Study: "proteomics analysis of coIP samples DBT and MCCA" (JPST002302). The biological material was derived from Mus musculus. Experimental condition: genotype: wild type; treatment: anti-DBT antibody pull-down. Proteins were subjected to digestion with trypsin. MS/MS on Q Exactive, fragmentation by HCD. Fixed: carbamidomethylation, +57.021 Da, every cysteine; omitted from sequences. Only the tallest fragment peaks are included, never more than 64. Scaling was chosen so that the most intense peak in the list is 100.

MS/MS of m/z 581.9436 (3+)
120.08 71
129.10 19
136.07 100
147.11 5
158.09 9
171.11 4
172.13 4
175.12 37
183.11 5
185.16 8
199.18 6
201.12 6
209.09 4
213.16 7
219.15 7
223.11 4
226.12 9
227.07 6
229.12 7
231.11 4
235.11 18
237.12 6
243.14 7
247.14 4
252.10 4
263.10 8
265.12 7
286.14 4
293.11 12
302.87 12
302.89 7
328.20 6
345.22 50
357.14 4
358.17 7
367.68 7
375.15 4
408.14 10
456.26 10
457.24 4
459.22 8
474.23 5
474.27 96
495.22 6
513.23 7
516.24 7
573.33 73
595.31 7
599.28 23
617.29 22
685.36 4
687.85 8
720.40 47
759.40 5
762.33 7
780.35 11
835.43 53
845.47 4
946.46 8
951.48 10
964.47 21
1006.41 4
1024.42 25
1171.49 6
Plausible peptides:
#1 NKDTGTYEDFVEGLR [98%]
Mods: none
Molecular formula: C75H114N20O28
Matched intensity: 84%
Bonds covered: 12 of 14
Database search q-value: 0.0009
Protein match: Myosin light chain 3 (Myl3, P09542)
Location: 133-147
Taxon: Mus musculus
Precursor neutral mass: 1742.809 Da
Fragment assignments:
- 175.12: y(1)
- 345.22: y(3)
- 474.27: y(4)
- 573.33: y(5)
- 720.40: y(6)
- 835.43: y(7)
- 964.47: y(8)
- 243.14: b(2)
- 358.17: b(3)
- 459.22: b(4)
- 516.24: b(5)
- 617.29: b(6)
- 780.35: b(7)
- 1024.42: b(9)
- 1171.49: b(10)
- 158.09: y(1)-NH3
- 328.20: y(3)-NH3
- 456.26: y(4)-H2O
- 457.24: y(4)-NH3
- 946.46: y(8)-H2O
- 474.23: y(8)-NH3^2
- 226.12: b(2)-NH3
- 599.28: b(6)-H2O
- 762.33: b(7)-H2O
- 1006.41: b(9)-H2O
- 171.11: int(GL)
- 201.12: int(VE-CO)
- 219.15: int(FV-CO)
- 229.12: int(VE)
- 235.11: int(DF-CO)
- 237.12: int(TY-CO)
- 247.14: int(FV)
- 263.10: int(DF)
- 265.12: int(TY)
- 286.14: int(VEG)
- 293.11: int(YE)
- 375.15: int(DTGT)
- 408.14: int(YED)
- 120.08: immonium F
- 136.07: immonium Y